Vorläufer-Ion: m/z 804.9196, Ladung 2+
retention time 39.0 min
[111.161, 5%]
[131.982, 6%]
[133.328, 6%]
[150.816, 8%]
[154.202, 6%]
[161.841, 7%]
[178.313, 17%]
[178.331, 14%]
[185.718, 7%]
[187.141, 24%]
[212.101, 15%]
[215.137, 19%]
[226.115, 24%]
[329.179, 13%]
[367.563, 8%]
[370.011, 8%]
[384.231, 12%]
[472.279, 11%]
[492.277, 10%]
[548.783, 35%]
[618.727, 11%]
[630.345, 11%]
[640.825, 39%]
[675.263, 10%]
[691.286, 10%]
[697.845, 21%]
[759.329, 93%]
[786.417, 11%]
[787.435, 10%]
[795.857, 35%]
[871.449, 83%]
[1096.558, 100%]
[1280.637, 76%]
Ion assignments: 187.141 a2; 212.101 NP internal; 215.137 b2; 226.115 PQ internal; 329.179 b3; 472.279 y4; 548.783 y11++; 630.345 y6; 640.825 y13++; 697.845 y14++; 871.449 y9; 1096.558 y11; 1280.637 y13
Peptide: TLNPSPQPGSSAPLSR, probability 90%
Modifications: none
Error: -1.3 ppm
Matched intensity: 62%
Bonds covered: 6 of 15
Order taken from the database: T1-L2, P4-S5, P6-Q7, P8-S10, S11-A12, P13-R16

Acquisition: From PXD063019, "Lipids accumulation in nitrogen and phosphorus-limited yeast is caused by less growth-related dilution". Species listed for the study: Yarrowia lipolytica and Rhodotorula toruloides. Recorded for this sample: strain: IFO0880; material: cells; method: label-free data-dependent acquisition, Orbitrap Fusion Lumos. Proteins were subjected to digestion with trypsin. Precursor fragmentation: HCD.